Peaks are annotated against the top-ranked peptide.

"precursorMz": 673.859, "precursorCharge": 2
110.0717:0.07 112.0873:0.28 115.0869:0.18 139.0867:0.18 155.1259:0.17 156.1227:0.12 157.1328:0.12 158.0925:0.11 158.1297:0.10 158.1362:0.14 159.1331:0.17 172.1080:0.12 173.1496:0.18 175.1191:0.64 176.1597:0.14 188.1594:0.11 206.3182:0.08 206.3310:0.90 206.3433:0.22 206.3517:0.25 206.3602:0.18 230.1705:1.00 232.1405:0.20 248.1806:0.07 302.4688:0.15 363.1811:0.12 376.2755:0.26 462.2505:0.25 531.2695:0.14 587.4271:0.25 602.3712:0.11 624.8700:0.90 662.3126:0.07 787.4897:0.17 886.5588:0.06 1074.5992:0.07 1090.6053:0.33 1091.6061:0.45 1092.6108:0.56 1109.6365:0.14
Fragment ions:
175.12	y1 +R
232.14	y2 +G
363.18	y3 +M
462.25	y4 +V
587.43	b1 +[TMT6plex]-K[TMT6plex]
158.09	y1-NH3
531.27	y5-H3PO4
662.31	y6-H3PO4
787.49	b3-H3PO4
886.56	b4-H3PO4
624.87	parent-H3PO4^2+
112.09	Imm-R-NH3
230.17	intact tag
Proposed peptides:
#1 [TMT6plex]-K[TMT6plex]MS[Phospho]VMGR | 99%
PTMs: a TMT 6/10/11-plex tag on the N-terminus, a TMT 6/10/11-plex tag on K1 and phosphorylation on S3
Chemical formula: C48[13C]8H102N13[15N]2O16PS2
Calculated mass: 1345.7017 Da
Matched intensity: 43%
Backbone bonds with an ion: 5 of 6
Protein: Pogo transposable element with ZNF domain (POGZ, Q7Z3K3)
Location: 744-750
Taxon: Homo sapiens
Precursor neutral mass: 1345.703 Da

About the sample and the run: The specimen is from Homo sapiens. Sample conditions: strain: MCF-7; material: cells; mixed conditions: estrogen; estrogen plus rapamycin. Instrument of acquisition: Q Exactive.